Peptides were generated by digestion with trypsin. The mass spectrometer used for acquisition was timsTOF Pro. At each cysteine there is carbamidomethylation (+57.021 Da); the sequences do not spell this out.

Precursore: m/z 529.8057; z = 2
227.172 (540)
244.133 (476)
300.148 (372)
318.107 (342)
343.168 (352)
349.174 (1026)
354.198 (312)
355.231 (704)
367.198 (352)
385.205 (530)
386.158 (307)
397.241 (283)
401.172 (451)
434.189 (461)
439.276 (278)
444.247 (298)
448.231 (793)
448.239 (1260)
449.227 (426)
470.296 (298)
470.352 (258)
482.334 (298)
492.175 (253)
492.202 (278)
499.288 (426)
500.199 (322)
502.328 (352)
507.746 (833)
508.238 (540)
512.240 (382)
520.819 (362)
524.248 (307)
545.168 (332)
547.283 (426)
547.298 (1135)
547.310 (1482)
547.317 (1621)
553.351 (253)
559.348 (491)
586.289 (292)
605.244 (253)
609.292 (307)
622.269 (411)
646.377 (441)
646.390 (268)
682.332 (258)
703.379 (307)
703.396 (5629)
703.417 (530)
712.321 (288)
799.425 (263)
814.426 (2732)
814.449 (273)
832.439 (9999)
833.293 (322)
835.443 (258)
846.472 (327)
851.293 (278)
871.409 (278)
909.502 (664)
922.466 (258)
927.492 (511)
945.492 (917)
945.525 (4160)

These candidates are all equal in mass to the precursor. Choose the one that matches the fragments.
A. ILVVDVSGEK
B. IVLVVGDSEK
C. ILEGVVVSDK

It is C, ILEGVVVSDK. Matching b and y ions: 3 for A, 2 for B and 8 for C.

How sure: 99%
Peak annotations: 832.439 = y8+ | 703.396 = y7+ | 945.525 = y9+ | 814.426 = y8-H2O+ | 547.310 = y5+ | 448.239 = y4+ | 349.174 = y3+ | 355.231 = internal GVVV | 227.172 = b2+ | 385.205 = internal EGVV | 244.133 = y2-H2O+ | 646.377 = y6+